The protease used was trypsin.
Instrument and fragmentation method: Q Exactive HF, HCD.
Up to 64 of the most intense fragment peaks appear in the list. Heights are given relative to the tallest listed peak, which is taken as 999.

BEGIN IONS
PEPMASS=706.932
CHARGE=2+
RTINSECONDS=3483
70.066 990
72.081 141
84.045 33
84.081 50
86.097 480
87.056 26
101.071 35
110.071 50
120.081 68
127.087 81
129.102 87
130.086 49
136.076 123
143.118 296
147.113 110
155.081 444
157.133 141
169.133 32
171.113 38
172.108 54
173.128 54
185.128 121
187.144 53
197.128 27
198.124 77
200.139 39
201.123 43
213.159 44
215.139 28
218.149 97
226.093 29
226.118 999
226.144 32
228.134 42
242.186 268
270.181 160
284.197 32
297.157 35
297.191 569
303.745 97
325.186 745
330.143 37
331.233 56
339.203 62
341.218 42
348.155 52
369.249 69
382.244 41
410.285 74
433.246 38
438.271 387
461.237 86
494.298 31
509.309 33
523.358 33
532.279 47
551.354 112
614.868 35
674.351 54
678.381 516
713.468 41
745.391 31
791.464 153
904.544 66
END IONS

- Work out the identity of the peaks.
  147.113 is y1, 218.149 is y2, 331.233 is y3, 494.298 is y4, 678.381 is y6, 791.464 is y7, 904.544 is y8, 614.868 is y12++, 185.128 is b2, 339.203 is b4, 509.309 is b6, 129.102 is y1-H2O, 130.086 is y1-NH3, 200.139 is y2-H2O, 201.123 is y2-NH3, 157.133 is a2, 226.118 is internal APG, 228.134 is internal GAV, 284.197 is internal AVI, 297.157 is internal APGA, 325.186 is internal PGAV, 330.143 is internal PSY-H2O, 341.218 is internal GAVI, 348.155 is internal PSY, 438.271 is internal PGAVI, 461.237 is internal IPSY, 532.279 is internal PSYLA, 551.354 is internal PGAVII, 70.066 is imm P, 72.081 is imm V, 84.081 is imm K-NH3, 86.097 is imm L/I, 136.076 is imm Y

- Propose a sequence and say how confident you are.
  LAPGAVIIPSYLAK
Estimated confidence: almost certain